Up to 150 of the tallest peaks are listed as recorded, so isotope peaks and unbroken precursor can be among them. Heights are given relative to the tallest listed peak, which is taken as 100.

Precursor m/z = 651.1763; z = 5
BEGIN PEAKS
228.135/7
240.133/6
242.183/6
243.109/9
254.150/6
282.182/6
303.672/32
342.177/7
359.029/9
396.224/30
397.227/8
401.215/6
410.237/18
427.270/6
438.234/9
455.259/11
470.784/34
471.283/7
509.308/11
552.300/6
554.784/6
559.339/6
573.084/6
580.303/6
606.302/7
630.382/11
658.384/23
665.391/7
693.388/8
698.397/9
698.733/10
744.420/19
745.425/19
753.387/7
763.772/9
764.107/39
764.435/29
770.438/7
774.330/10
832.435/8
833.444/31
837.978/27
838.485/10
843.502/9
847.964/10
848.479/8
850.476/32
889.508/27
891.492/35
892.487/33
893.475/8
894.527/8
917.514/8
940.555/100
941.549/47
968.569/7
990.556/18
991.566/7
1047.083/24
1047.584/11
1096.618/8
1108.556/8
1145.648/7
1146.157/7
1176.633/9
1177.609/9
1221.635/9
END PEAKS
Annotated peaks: y6 = 658.384, y8 = 843.502, y9 = 940.555, y9(2+) = 470.784, y15(2+) = 837.978, y16(2+) = 894.527, y19(2+) = 1047.083, y19(3+) = 698.397, y20(2+) = 1096.618, y21(3+) = 763.772, b4 = 342.177, b5 = 455.259, b7 = 665.391, b9 = 850.476, b5-NH3 = 438.234, b9-NH3 = 833.444, NI internal = 228.135, GNA internal = 243.109, PVG internal = 254.150, ALP internal = 282.182, NALP internal = 396.224, PLANI internal = 509.308, NALP internal M+1 = 397.227, y9(2+) M+1 = 471.283, y19(3+) M+1 = 698.733, y15(2+) M+1 = 838.485, y19(2+) M+1 = 1047.584
Peptide matches: {"VGNALPLANIPVGTFIHNIELKPGKGAELIR": 0.90}
Theoretical neutral mass: 3250.8554 Da | Precursor mass error: -3.2 ppm | Share of listed intensity explained: 46% | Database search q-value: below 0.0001 | Residues whose order the peaks leave open: V1-A4, P6-L7, A8-N9, G13-F15, H17-K22, G24-K25, G26-R31

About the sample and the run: Sample origin: Streptococcus mutans serotype C. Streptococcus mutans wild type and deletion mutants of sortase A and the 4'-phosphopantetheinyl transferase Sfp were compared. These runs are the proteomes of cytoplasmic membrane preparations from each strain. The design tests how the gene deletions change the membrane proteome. Sample conditions: material: cytoplasmic membrane; medium: Terleckyj defined medium; genotype: wild type. Enzyme used for proteolysis: trypsin. The mass spectrometer was Q Exactive HF.